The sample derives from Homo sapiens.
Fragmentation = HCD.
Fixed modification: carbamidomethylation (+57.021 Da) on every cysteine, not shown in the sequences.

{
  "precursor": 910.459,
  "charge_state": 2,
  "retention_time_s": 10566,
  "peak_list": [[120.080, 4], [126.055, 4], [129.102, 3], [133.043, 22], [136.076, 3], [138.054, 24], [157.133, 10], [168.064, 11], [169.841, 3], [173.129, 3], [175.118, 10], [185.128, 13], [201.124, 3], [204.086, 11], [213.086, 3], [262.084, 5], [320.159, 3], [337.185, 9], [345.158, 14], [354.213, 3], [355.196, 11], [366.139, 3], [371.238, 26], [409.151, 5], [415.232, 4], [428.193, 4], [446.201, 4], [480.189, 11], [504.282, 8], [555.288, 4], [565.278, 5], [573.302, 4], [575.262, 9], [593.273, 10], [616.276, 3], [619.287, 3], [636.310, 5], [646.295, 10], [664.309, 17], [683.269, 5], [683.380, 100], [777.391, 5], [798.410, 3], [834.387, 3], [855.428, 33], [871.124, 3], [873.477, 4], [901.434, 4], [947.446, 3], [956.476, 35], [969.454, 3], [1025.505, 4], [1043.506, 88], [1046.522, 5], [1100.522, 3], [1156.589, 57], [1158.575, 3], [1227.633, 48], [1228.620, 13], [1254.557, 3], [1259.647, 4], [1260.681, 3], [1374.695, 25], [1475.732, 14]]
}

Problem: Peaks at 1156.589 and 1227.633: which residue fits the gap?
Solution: For a gap of 71.044, the match is alanine (A), with residue mass 71.037.

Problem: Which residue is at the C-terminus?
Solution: Arginine, written R.

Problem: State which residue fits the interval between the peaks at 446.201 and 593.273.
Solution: The difference is 147.072, which corresponds to phenylalanine (F), residue mass 147.068.

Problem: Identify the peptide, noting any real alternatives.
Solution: ALCTFALSTGDPSQPVR [99%]

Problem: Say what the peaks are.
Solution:
120.080,imm(F)
133.043,imm(C(cam))
157.133,a2
173.129,LS-CO internal
175.118,y1
185.128,b2
201.124,LS internal
213.086,DP internal
262.084,CT internal
320.159,TFA internal
345.158,b3
354.213,y3-NH3
371.238,y3
409.151,CTF internal
428.193,b4-H2O
446.201,b4
480.189,CTFA internal
565.278,a5
575.262,b5-H2O
593.273,b5
636.310,a6
646.295,b6-H2O
664.309,b6
683.380,y6
777.391,b7
798.410,y7
855.428,y8
956.476,y9
1025.505,y10-H2O
1043.506,y10
1156.589,y11
1227.633,y12
1374.695,y13
1475.732,y14

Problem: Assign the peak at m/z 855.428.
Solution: The annotation at m/z 855.428 is y8, which stands for the last 8 residues (GDPSQPVR), charge 1+.

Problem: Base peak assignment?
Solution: m/z 683.380 represents y6, namely the last 6 residues (PSQPVR), charge 1+.